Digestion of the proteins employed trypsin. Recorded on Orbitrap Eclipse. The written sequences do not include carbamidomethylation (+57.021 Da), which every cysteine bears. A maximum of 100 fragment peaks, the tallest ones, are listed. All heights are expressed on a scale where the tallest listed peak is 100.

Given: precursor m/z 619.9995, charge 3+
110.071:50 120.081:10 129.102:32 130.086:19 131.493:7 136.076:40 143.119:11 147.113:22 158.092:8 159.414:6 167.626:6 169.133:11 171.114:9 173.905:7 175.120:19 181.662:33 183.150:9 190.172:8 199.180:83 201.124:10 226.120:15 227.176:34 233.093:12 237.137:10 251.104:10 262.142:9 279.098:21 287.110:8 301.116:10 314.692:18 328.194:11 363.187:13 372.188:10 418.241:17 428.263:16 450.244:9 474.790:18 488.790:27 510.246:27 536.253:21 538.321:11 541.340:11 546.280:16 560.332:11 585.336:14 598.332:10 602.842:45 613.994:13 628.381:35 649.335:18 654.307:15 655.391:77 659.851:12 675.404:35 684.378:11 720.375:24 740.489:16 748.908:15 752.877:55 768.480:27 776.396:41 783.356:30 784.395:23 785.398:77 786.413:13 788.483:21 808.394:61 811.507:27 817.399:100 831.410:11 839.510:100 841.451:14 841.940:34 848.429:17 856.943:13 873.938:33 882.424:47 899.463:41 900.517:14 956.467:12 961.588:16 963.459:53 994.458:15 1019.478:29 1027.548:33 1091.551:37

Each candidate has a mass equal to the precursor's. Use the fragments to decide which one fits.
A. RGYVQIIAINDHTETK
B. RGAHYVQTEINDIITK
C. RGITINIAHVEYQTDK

C
Matching b and y ions: 1 for A, 1 for B and 18 for C.

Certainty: firm
Peaks accounted for:
- imm(H), 110.071
- y1-H2O+, 129.102
- y1-NH3+, 130.086
- imm(Y), 136.076
- y1+, 147.113
- y2+, 262.142
- b6++, 328.194
- y3+, 363.187
- b4+, 428.263
- b9++, 488.790
- y8++, 510.246
- b10++, 538.321
- b5+, 541.340
- b11++, 602.842
- precursor-H2O+++, 613.994
- y5+, 654.307
- b6+, 655.391
- b12++, 684.378
- b7+, 768.480
- y6+, 783.356
- b8+, 839.510
- y7+, 882.424
- y8+, 1019.478